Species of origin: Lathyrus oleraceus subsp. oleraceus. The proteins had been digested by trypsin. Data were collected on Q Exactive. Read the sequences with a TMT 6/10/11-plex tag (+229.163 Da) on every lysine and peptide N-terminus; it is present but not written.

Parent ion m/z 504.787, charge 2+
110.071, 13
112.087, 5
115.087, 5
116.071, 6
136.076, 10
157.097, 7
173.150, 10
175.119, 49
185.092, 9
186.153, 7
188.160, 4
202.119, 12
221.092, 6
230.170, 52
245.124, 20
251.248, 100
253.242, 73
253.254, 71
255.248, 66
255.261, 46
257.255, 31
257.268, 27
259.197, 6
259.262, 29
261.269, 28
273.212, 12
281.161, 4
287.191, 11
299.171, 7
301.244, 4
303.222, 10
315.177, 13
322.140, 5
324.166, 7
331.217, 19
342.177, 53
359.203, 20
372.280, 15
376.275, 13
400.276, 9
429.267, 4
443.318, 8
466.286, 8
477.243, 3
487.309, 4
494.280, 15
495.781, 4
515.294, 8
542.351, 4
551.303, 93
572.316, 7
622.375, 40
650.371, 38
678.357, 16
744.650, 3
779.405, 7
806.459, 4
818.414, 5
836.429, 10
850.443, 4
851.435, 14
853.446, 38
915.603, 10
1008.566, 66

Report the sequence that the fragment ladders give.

Precursor (2+) at m/z 504.787: neutral mass 1007.559 Da.

With water plus a proton (19.018) as the starting point, the y ladder from the C-terminus reads:
y1 175.119: +156.101 = R
y3 359.203: +184.084 = a gap (could be P + S, in either order)
y? 515.294: +156.091 = a gap (could be R, or G + V, in either order)
y? 678.357: +163.063 = Y
Last y -> MH+ (whole peptide): 330.21 = T with the terminal +229.16

b ladder, read from the N-terminal end, beginning with a proton (1.007):
b1 331.217: +330.210 = T with the terminal +229.16
b2 494.280: +163.063 = Y
b3 551.303: +57.023 = G
b4 650.371: +99.068 = V
Between the last b ion and the whole peptide (MH+ - H2O): 340.19 = residues left unassigned

What the steps support is TYGV<gap 184.084>R; they leave the rest open.

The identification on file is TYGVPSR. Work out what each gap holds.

The gap of 184.084 is PS, calculated 184.085.
The peptide's calculated mass is 1007.560 Da.

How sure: secure, 99%
Peak assignments:
y1 175.119
y3 359.203
y5 515.294
y6 678.357
b1 331.217
b2 494.280
b3 551.303
b4 650.371
y2-NH3 245.124
y3-NH3 342.177
a1 303.222
a2 466.286
a4 622.375
precursor-H2O++ 495.781
precursor 1008.566
immonium R-NH3 112.087
immonium Y 136.076
tag ion 230.170